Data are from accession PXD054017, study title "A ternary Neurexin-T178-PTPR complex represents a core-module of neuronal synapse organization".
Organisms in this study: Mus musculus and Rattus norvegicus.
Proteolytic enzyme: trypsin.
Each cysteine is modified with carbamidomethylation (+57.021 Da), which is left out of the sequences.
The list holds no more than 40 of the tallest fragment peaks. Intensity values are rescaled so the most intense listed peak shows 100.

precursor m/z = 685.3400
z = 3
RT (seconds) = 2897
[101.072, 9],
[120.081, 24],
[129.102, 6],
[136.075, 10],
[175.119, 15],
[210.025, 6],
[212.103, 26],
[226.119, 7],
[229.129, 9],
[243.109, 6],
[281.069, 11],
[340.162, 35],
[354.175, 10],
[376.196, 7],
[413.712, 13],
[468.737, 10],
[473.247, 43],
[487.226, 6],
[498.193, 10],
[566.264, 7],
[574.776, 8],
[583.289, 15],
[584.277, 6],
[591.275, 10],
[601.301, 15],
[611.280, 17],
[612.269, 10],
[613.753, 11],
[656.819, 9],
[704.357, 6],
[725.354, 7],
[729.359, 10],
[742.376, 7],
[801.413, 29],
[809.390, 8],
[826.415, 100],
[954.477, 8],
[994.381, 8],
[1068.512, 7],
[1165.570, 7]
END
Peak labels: 826.415 [y7+]; 473.247 [y4+]; 340.162 [int PNQ]; 212.103 [int PN]; 120.081 [immonium F]; 611.280 [b6-H2O+]; 601.301 [y5+]; 583.289 [y10++]; 175.119 [y1+]; 413.712 [y7++]; 729.359 [y6+]; 468.737 [y8-H2O++]; 612.269 [b6-NH3+]; 498.193 [b5-H2O+]; 354.175 [int QPQ]; 656.819 [y11++]; 101.072 [immonium Q]; 954.477 [y8+]; 574.776 [y10-NH3++]; 809.390 [y7-NH3+]; 1165.570 [y10+]; 1068.512 [y9+]; 376.196 [y3+]; 725.354 [b7-NH3+]; 742.376 [b7+]; 226.119 [int QP]; 704.357 [y12-H2O++]; 584.277 [y5-NH3+]; 243.109 [int QN]; 487.226 [int FPNQ]
Match: EGSQNLLFPNQPQQPNSR (confidence 99%)
Mods: none
Formula: C87H136N28O30
Calculated monoisotopic mass: 2052.9977 Da
Mass error: +0.2 ppm
Intensity explained: 81%
Bonds covered: 10 of 17